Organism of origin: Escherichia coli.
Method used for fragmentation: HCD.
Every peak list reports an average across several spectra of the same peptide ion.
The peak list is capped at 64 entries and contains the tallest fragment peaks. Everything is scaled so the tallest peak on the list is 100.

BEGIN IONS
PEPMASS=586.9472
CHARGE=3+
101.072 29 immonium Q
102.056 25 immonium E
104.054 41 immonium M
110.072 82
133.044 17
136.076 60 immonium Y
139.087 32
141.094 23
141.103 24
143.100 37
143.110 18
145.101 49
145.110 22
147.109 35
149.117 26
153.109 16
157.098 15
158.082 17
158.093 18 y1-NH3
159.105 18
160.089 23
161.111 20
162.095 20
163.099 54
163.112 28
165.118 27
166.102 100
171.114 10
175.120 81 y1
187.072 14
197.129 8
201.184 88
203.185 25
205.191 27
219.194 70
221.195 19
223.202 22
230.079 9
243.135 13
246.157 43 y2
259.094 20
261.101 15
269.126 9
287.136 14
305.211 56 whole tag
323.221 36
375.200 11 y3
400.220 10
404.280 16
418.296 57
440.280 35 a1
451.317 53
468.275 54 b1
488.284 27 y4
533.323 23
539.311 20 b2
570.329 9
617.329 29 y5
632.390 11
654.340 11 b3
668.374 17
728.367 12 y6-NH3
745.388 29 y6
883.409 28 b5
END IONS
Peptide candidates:
1) [iTRAQ8plex]-YAN[Deamidated]NDMQELEAR	85%
2) [iTRAQ8plex]-YANN[Deamidated]DMQELEAR	15%
Localization is not certain.
PTMs: an iTRAQ 8-plex tag on the N-terminus and deamidation on N3
Calculated monoisotopic mass: 1757.8197 Da
Bond coverage: 10 of 11
Taxon: Escherichia coli
Order not shown by the fragments: N4-D5